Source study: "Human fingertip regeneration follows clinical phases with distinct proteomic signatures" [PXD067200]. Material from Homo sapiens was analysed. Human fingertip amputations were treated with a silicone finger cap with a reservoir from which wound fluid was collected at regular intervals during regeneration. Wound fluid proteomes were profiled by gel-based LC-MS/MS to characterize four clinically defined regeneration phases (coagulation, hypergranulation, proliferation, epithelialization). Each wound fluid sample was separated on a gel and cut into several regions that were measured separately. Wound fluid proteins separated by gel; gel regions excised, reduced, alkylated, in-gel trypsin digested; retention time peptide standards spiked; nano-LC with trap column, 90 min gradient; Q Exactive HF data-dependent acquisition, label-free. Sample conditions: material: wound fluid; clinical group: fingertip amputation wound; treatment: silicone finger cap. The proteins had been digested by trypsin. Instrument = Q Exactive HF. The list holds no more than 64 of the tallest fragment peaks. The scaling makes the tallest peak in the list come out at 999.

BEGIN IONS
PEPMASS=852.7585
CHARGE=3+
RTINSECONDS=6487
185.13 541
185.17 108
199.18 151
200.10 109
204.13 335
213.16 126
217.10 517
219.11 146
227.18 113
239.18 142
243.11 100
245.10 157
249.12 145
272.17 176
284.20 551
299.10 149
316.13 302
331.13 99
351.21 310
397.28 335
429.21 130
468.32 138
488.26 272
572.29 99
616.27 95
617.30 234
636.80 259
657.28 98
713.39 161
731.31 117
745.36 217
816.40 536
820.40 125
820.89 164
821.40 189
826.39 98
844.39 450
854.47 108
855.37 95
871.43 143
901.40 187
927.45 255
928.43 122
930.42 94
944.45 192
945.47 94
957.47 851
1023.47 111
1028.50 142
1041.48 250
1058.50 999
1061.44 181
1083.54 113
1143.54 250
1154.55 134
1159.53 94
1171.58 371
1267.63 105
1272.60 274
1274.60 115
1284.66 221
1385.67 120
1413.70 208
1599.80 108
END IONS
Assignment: (+26.02)-SMGGKEDLIWELLNQAQEHFGK (0.65)
Annotated peaks:
199.18  internal LI-CO
200.10  internal QA
204.13  y2
217.10  a2
227.18  internal LI
243.11  internal NQ
245.10  b2
316.13  internal WE
351.21  y3
429.21  internal IWE
488.26  y4
572.29  b10^2+
616.27  b6
617.30  y5
636.80  b11^2+
731.31  b7
745.36  y6
816.40  y7
826.39  b8-H2O
844.39  b8
927.45  y8-NH3
944.45  y8
957.47  b9
1041.48  y9-NH3
1058.50  y9
1143.54  b10
1154.55  y10-NH3
1171.58  y10
1267.63  y11-NH3
1272.60  b11
1284.66  y11
1385.67  b12
1413.70  y12
1599.80  y13